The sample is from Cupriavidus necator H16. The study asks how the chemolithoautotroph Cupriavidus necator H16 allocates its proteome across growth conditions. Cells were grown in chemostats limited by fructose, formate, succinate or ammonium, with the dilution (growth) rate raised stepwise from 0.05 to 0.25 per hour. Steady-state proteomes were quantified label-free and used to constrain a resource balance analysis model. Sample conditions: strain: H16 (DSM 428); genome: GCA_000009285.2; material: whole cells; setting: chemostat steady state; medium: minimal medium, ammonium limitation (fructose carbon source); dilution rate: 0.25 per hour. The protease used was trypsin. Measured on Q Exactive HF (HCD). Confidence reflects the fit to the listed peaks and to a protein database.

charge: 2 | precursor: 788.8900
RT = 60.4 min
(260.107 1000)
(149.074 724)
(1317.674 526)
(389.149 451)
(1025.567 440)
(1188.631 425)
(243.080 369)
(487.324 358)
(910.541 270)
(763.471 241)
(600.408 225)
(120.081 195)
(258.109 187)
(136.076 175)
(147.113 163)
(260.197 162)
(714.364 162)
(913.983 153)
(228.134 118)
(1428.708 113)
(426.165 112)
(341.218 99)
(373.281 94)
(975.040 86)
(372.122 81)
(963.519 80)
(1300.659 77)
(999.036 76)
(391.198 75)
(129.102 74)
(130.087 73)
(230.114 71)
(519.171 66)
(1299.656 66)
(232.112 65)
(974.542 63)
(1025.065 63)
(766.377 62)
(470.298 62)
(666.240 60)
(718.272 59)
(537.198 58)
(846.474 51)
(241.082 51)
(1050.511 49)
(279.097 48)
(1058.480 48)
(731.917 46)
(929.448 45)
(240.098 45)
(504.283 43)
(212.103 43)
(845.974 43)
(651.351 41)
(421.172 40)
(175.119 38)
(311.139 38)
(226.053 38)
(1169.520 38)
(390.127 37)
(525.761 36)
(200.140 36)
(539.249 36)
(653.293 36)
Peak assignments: 147.113 (y1 +K), 260.197 (y2 +L), 373.281 (y3 +L), 487.324 (y4 +N), 600.408 (y5 +I), 763.471 (y6 +Y), 910.541 (y7 +F), 1025.567 (y8 +D), 1188.631 (y9 +Y), 1317.674 (y10 +E), 260.107 (b2 +MQ), 389.149 (b3 +E), 129.102 (y1-H2O), 130.087 (y1-NH3), 470.298 (y4-NH3), 504.283 (y8-H2O^2), 1299.656 (y10-H2O), 1428.708 (y11-NH3), 714.364 (y11-H2O^2), 243.080 (b2-NH3), 372.122 (b3-NH3), 232.112 (a2), 200.140 (internal-IN-CO), 228.134 (internal-IN), 230.114 (internal-QE-CO), 240.098 (internal-QE-H2O), 258.109 (internal-QE), 279.097 (internal-YD), 311.139 (internal-FY), 341.218 (internal-INL), 391.198 (internal-YIN), 421.172 (internal-QEY), 426.165 (internal-YDF), 539.249 (internal-DFYI), 120.081 (F immonium), 136.076 (Y immonium), 1300.659 (y10-H2O isotope)
Candidate: MQEYDFYINLLK (high)
Modified residues: none | Molecular formula: C74H109N15O21S | Precursor error: +0.7 ppm | Share of listed intensity explained: 76% | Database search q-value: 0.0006 | Protein match: Uncharacterized protein (H16_B1381, Q0K1F4) | Position in protein: 1-12 | Organism: Cupriavidus necator | Measured neutral mass: 1575.765 Da | Residues whose order the peaks leave open: M1-Q2